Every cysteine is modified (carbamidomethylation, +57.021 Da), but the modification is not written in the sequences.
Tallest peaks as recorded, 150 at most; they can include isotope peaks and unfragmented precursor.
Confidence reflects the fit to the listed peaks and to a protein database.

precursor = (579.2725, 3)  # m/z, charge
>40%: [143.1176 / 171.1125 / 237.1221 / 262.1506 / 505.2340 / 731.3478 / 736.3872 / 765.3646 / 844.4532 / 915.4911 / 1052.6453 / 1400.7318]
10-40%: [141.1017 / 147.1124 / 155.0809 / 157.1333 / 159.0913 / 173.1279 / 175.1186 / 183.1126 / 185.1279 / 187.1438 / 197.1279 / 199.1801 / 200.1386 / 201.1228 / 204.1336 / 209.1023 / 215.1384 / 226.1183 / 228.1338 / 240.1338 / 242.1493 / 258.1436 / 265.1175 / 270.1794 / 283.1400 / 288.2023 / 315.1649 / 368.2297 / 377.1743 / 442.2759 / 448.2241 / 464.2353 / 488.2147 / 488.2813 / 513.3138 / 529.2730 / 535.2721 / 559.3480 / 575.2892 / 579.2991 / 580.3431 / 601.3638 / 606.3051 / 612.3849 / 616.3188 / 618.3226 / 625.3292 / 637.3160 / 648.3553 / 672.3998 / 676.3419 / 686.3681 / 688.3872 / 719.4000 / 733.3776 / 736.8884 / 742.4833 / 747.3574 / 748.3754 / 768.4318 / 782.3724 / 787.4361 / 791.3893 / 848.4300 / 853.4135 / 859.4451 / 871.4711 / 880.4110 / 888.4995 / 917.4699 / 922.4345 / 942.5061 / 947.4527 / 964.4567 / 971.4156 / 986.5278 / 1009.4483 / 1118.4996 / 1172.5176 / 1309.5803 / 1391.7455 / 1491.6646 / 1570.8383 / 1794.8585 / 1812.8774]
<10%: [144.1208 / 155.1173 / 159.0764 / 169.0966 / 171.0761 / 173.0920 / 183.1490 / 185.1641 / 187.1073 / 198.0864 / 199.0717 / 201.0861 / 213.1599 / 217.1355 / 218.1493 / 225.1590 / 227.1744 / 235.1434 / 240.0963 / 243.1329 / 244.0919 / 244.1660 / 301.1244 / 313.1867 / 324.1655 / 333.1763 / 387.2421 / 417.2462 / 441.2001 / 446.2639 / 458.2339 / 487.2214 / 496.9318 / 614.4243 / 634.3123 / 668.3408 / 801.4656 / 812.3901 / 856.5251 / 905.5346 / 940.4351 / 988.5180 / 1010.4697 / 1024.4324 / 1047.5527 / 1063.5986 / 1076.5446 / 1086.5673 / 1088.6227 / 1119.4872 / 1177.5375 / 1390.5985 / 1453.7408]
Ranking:
  NLQAHYEDFLQDSR [firm]
PTMs: none | Explained intensity: 16% | Bond coverage: 11 of 13 | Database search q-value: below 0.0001 | Protein: Microtubule-actin cross-linking factor 1, isoforms 1/2/3/4/5 (MACF1, Q9UPN3) | Precursor neutral mass: 1734.796 Da | Order taken from the database: N1-L2, Q3-A4
Annotated peaks: 175.1186 (y1); 200.1386 (a2); 228.1338 (b2); 262.1506 (y2); 377.1743 (y3); 487.2214 (y4-H2O); 488.2147 (y4-NH3); 505.2340 (y4); 618.3226 (y5); 880.4110 (y7); 971.4156 (b8); 1009.4483 (y8); 1118.4996 (b9); 1172.5176 (y9); 1309.5803 (y10); 1491.6646 (y12-NH3)

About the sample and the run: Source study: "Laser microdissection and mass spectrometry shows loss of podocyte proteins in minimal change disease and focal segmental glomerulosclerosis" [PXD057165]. Sample: Homo sapiens. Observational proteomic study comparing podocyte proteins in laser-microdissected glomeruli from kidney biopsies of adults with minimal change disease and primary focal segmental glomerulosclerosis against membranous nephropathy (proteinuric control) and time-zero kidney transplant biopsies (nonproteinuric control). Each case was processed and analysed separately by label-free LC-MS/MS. Cleaved with trypsin. Run on Q Exactive.